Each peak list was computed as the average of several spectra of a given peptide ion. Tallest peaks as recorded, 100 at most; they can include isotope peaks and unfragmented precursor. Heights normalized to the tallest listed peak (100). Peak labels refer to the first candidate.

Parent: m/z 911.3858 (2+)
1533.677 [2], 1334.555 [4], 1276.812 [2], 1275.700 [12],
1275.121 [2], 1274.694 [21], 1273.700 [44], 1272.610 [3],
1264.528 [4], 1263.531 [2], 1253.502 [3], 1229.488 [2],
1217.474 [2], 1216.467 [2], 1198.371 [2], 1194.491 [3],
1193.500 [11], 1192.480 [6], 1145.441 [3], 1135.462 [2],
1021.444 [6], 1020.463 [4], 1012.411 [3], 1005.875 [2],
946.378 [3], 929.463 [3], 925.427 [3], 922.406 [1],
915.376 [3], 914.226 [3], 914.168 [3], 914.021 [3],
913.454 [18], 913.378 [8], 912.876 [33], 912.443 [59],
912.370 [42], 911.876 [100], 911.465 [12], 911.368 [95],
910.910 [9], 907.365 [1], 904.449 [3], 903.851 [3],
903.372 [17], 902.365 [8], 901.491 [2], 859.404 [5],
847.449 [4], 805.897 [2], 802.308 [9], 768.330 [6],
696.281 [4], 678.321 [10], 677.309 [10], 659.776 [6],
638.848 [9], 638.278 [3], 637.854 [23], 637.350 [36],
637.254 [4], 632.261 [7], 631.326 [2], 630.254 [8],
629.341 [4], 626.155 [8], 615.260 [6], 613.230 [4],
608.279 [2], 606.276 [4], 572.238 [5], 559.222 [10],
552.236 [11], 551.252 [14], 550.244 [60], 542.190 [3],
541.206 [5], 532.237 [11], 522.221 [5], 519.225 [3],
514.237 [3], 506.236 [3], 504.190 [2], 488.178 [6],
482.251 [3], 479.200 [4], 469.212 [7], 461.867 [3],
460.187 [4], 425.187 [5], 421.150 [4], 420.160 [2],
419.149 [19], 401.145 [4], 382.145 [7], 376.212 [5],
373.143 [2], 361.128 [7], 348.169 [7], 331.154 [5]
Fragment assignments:
mz,ion
460.187,a4
469.212,y3
488.178,b4
541.206,b5-H2O
542.190,b5-NH3
559.222,b5
606.276,y4
613.230,b6-NH3
630.254,b6
632.261,y11^2
677.309,y5
802.308,b8
902.365,prec-H2O^2
907.365,y7
911.368,prec^2
911.876,prec^2+i
912.370,prec^2+2i
912.876,prec^2+3i
915.376,b9
1012.411,b10-H2O
1020.463,y8
1135.462,y9
1145.441,b11
1192.480,y10
1216.467,b12
1217.474,b12+i
1263.531,y11
1334.555,y12
1533.677,y14
Match: C(cam)QAQAAGDLDDAHYMR (near certain, 99%)
Molecular formula: C73H112N24O27S2
Matched intensity: 40%
Bonds covered: 10 of 15
Protein match: Riboflavin biosynthesis protein PYRD, chloroplastic (PYRD, B6TRH4)
Residues: 38-53
Species: Zea mays
Stretches of unproven order: C1-Q2, A3-Q4, Y14-R16

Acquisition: Organism: Zea mays. MS2 fragmentation method: CID.